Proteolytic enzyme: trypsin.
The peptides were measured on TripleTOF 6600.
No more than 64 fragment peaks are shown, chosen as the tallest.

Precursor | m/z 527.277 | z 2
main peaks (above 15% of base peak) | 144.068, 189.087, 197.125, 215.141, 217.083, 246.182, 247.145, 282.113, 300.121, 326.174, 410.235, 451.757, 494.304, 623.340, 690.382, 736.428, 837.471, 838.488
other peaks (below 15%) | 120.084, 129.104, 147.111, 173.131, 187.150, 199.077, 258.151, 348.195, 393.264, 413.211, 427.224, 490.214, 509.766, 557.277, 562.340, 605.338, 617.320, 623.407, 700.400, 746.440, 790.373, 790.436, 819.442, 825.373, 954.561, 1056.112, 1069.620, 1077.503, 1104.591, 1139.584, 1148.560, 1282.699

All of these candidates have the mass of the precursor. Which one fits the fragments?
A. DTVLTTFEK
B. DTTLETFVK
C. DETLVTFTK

Option B. Count the b and y ions that match: 3 for A, 7 for B and 1 for C.

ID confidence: 0.99
Fragment annotation: {"imm F": 120.084, "y1": 147.111, "a2": 189.087, "internal TL": 215.141, "b2": 217.083, "y2": 246.182, "internal FV": 247.145, "b3-H2O": 300.121, "internal TFV": 348.195, "y7-H2O^2+": 410.235, "b4-H2O": 413.211, "y4": 494.304, "y5-H2O": 605.338, "y5": 623.340, "y6": 736.428, "b7-H2O": 790.373, "y7": 837.471}